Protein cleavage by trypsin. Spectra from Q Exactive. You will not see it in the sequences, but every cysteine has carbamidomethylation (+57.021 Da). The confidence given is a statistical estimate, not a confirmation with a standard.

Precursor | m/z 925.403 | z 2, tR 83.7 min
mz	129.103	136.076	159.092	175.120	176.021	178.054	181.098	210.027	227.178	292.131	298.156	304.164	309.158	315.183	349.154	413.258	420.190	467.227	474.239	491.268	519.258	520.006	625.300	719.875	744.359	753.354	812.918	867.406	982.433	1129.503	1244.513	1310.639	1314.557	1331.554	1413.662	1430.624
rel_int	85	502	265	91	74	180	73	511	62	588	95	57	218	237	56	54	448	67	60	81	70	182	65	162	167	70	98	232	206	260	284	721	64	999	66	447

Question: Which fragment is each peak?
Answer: 175.120 y(1) +R, 304.164 y(2) +E, 467.227 y(3) +Y, 625.300 y(5) +SA, 753.354 y(7) +GA, 867.406 y(8) +N, 982.433 y(9) +D, 1129.503 y(10) +F, 1244.513 y(11) +D, 1331.554 y(12) +S, 1430.624 y(13) +V, 292.131 b(3) +AGY, 420.190 b(4) +Q, 519.258 b(5) +V, 349.154 internal-GYQ, 136.076 Imm-Y

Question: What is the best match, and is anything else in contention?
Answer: AGYQVSDFDNGASAYER (99%)

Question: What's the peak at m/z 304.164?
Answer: Peak at m/z 304.164, assigned y(2): the last 2 residues (ER), charge 1+.

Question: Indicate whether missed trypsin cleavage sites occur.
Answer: Missed sites: 0.